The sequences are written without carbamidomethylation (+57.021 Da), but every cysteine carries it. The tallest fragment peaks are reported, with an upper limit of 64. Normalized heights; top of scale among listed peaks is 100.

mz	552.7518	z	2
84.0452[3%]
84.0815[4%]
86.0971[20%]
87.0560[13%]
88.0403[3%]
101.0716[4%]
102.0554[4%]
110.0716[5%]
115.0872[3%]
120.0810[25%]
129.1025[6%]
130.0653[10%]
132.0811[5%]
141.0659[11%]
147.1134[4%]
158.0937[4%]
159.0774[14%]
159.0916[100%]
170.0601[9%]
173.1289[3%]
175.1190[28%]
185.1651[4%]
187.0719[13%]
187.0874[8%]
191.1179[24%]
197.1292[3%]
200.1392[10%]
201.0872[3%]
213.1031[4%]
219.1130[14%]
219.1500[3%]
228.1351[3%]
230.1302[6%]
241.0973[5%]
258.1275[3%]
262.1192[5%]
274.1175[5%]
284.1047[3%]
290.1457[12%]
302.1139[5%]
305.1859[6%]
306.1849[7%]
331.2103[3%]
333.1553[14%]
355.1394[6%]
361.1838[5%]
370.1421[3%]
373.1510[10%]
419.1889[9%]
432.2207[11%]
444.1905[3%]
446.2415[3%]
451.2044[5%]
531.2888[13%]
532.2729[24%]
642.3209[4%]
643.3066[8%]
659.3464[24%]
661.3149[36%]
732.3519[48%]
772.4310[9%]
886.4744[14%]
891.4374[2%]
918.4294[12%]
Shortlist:
#1 ADWAELEDR, probability 99%
Mods: none
Mass error: +0.6 ppm
Intensity explained: 55%
Cleavages seen: 7 of 8
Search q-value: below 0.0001
Protein match: Phosphoglucomutase/phosphomannomutase (MXAN_5717, Q1D0G8)
Order taken from the database: A1-D2
Fragment annotation: {"W immonium": 159.0916, "y6": 732.3519, "y5": 661.3149, "y1": 175.1190, "y4": 532.2729, "L/I immonium": 86.0971, "a2": 159.0774, "b2": 187.0719, "y2": 290.1457, "y7": 918.4294, "b3": 373.1510, "y3": 419.1889, "y5-H2O": 643.3066, "b3-H2O": 355.1394, "int. DW-CO": 274.1175, "y7-NH3^2+": 451.2044, "int. DW": 302.1139, "y1-NH3": 158.0937, "E immonium": 102.0554, "b4": 444.1905, "int. AE": 201.0872, "E-H2O immonium": 84.0452, "D immonium": 88.0403, "y4-NH3^2+": 258.1275}
Further peaks fit a co-eluting peptide: AFNIQVAGER (2+), giving b2 219.1130, b3 333.1553, y3 361.1838, y4 432.2207, b4 446.2415, y5 531.2888, y6 659.3464, y7 772.4310, y8 886.4744

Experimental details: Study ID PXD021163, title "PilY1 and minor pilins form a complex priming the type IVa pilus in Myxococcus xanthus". Sample organism: Myxococcus xanthus DK 1622. The sample: strain: DK1622 derivative. The protein sample was treated with trypsin for digestion. The experiment used Q Exactive as its mass spectrometer.